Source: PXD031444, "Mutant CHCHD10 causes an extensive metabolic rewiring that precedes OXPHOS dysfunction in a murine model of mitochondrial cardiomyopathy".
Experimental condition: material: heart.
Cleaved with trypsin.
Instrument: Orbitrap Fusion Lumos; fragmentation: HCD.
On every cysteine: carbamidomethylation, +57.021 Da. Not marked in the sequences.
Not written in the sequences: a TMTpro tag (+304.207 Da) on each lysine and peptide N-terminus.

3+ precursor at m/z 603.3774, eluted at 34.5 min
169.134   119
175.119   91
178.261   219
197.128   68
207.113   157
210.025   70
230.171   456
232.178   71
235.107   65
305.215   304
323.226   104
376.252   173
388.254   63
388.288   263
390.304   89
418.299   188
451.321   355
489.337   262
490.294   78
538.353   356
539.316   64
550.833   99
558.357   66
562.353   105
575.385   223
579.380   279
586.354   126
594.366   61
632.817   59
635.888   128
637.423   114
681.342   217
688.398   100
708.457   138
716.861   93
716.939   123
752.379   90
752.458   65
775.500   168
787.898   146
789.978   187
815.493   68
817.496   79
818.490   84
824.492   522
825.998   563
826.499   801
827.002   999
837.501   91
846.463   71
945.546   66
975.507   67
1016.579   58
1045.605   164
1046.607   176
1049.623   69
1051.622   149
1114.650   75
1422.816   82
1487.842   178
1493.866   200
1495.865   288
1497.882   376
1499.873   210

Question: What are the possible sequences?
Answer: AYKEAVSK
How sure: 99%
Alternative assignments: none

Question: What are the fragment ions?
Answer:
ion	m/z
whole tag	305.215
b1	376.252
y1	451.321
y2	538.353
b2	539.316
b4^2	550.833
b5^2	586.354
b6^2	635.888
y3	637.423
y4	708.457
y7^2	716.939
y5	837.501